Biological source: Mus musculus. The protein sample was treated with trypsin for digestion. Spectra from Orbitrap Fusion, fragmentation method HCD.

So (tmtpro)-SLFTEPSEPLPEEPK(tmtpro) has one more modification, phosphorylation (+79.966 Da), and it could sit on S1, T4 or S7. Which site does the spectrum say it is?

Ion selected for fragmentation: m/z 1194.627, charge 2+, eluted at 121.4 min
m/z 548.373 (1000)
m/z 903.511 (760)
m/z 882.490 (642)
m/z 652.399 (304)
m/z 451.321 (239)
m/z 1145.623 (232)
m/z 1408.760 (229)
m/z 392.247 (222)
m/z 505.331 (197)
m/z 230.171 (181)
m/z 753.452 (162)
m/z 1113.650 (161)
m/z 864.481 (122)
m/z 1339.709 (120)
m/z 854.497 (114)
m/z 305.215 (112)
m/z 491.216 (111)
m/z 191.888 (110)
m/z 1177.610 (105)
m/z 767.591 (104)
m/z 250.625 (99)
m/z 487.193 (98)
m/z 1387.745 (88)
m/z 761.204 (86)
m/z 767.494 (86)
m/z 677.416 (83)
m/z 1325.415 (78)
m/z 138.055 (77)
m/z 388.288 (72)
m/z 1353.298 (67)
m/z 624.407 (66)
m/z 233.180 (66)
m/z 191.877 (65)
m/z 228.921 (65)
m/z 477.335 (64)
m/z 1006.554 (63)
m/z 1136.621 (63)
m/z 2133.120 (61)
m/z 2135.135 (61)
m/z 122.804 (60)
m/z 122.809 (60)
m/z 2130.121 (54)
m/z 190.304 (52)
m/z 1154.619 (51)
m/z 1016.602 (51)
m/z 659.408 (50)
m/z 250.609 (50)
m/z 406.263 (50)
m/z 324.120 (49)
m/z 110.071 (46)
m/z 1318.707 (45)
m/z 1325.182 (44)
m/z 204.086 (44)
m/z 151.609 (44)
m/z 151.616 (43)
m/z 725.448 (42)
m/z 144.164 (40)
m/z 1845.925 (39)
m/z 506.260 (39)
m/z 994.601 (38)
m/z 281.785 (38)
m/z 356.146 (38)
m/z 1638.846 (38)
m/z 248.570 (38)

The peptide is (tmtpro)-SLFTEPS(ph)EPLPEEPK(tmtpro); the site is S7. Ion evidence (b4 at 753.452 and b5 at 882.490) fits S7, not T4. Supporting ion data: b1 at 392.247, b3 at 652.399 and b5 at 882.490. Fit: S7, not S1.

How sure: 90%
Labelled peaks: 451.321 = y1; 548.373 = y2; 677.416 = y3; 903.511 = y5; 1016.602 = y6; 1113.650 = y7; 392.247 = b1; 505.331 = b2; 652.399 = b3; 753.452 = b4; 882.490 = b5; 659.408 = y3-H2O; 1408.760 = y10-H3PO4; 1638.846 = y12-H3PO4; 864.481 = b5-H2O; 1177.610 = b8-H3PO4; 1387.745 = b10-H3PO4; 477.335 = a2; 624.407 = a3; 725.448 = a4; 854.497 = a5; 1145.623 = precursor-H3PO4++; 356.146 = int. PEE; 305.215 = cleaved tag